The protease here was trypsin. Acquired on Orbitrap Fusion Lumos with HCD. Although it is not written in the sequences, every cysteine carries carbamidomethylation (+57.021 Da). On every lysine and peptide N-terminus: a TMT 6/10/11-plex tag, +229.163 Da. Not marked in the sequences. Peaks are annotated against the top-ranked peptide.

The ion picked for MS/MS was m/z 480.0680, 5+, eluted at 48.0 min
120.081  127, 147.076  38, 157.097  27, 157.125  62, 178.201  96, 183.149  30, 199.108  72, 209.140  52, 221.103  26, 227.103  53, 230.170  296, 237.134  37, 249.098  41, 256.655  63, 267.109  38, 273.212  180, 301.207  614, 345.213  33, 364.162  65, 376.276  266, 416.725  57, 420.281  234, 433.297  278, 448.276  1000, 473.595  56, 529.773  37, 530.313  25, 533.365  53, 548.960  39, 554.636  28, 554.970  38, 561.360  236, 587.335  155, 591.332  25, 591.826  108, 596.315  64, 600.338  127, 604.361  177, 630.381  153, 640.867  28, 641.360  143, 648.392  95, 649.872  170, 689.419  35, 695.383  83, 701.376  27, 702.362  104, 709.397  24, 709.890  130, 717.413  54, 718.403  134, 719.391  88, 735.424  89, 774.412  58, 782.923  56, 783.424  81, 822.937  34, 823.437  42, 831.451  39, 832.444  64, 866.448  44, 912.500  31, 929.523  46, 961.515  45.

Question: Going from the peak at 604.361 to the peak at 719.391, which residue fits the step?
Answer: They sit 115.030 apart, and that matches asparagine (N) with deamidation (residue mass 115.027).

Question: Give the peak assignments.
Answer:
  376.276 y1 +K
  433.297 y2 +G
  604.361 y4 +GN
  719.391 y5 +N(deam)
  929.523 y7 +PI
  600.338 y9++ +NR
  649.872 y10++ +V
  718.403 y11++ +H
  831.451 y13++ +PE
  554.636 y13+++
  301.207 b1 +A
  448.276 b2 +F
  561.360 b3 +L
  648.392 b4 +S
  735.424 b5 +S
  961.515 b7 +PE
  782.923 b12++
  530.313 y3-NH3
  587.335 y4-NH3
  702.362 y5-NH3
  912.500 y7-NH3
  591.826 y9-NH3++
  641.360 y10-NH3++
  709.890 y11-NH3++
  822.937 y13-NH3++
  866.448 y14-NH3++
  630.381 b4-H2O
  717.413 b5-H2O
  774.412 b12-NH3++
  273.212 a1
  420.281 a2
  533.365 a3
  199.108 int. PE-CO
  209.140 int. HV-CO
  227.103 int. PE
  237.134 int. HV
  249.098 int. EH-H2O
  267.109 int. EH
  364.162 int. PEH
  120.081 imm. F
  230.170 tag ion
  554.970 y13+++ isotope
  783.424 b12++ isotope
  823.437 y13-NH3++ isotope

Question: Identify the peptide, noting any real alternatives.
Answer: AFLSSPEHVNRPIN(deam)GNGK
Confidence: strong

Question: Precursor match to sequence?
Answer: Referenced to the computed m/z of 480.0676, the error is +0.9 ppm.

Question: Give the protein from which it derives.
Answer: Glutathione S-transferase P 2 (Gstp2, P46425), residues 192 to 209 (other genes whose proteins hold it: 1).